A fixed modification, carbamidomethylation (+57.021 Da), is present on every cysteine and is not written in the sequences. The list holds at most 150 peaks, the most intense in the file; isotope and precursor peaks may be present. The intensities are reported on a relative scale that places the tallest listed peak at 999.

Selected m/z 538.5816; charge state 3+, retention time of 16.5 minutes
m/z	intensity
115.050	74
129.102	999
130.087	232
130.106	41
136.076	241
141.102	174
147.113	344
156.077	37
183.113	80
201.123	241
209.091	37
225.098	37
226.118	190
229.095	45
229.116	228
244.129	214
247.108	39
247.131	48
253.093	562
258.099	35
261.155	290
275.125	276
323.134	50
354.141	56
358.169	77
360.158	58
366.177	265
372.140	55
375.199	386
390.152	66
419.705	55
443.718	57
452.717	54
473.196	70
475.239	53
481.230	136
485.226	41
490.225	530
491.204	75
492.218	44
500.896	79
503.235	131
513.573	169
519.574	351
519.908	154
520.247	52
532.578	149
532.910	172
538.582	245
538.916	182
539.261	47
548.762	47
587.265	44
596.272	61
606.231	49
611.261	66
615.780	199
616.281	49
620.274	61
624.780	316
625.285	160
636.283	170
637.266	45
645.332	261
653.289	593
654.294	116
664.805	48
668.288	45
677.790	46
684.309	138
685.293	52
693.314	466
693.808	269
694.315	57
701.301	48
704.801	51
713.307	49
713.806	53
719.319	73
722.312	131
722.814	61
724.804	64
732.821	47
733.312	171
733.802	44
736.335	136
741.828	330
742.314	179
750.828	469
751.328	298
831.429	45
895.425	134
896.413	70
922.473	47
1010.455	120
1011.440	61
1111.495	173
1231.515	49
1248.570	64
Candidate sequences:
- IDHHTDK(gg)YDNNK - 0.99
Modifications: a diglycine remnant of ubiquitin on K7 | Molecular formula: C67H100N22O25 | Calculated monoisotopic mass: 1612.7230 Da | Mass error: -0.0 ppm | Intensity explained: 72% | Bond coverage: 11 of 11 | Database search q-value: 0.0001 | Protein match: Coagulation factor XIII A chain (F13a1, Q8BH61) | Location: 63-74 | Taxon: Mus musculus | Observed mass: 1612.723 Da
Interpreted peaks:
  147.113 y1 +K
  261.155 y2 +N
  375.199 y3 +N
  490.225 y4 +D
  653.289 y5 +Y
  895.425 y6 +K(gg)
  1010.455 y7 +D
  1111.495 y8 +T
  1248.570 y9 +H
  624.780 y9(2+)
  693.314 y10(2+) +H
  750.828 y11(2+) +D
  229.116 b2 +ID
  366.177 b3 +H
  503.235 b4 +H
  719.319 b6 +TD
  360.158 b6(2+)
  481.230 b7(2+) +K(gg)
  620.274 b9(2+) +YD
  129.102 y1-H2O
  130.087 y1-NH3
  244.129 y2-NH3
  358.169 y3-NH3
  473.196 y4-NH3
  615.780 y9-H2O(2+)
  684.309 y10-H2O(2+)
  741.828 y11-H2O(2+)
  742.314 y11-NH3(2+)
  485.226 b4-H2O
  701.301 b6-H2O
  611.261 b9-H2O(2+)
  668.288 b10-H2O(2+)
  201.123 a2
  475.239 a4
  532.578 prec-H2O(3+)
  532.910 prec-NH3(3+)
  538.582 prec(3+)
  225.098 int(DH-CO)
  229.095 int(NN)
  247.131 int(HH-CO)
  253.093 int(DH)
  275.125 int(HH)
  354.141 int(HTD)
  390.152 int(DHH)
  136.076 imm. Y
  130.106 y1-H2O M+1
  538.916 prec(3+) M+1
  616.281 y9-H2O(2+) M+1
  625.285 y9(2+) M+1
  654.294 y5 M+1
  751.328 y11(2+) M+1

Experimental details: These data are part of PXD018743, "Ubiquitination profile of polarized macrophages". The analysed material came from Mus musculus. Sample conditions: material: macrophages; treatment: vehicle (PBS); extract: K-ε-GG ubiquitin remnant peptide enrichment. Digest: trypsin. Mass spectrometer: Q Exactive. Fragmentation method: HCD.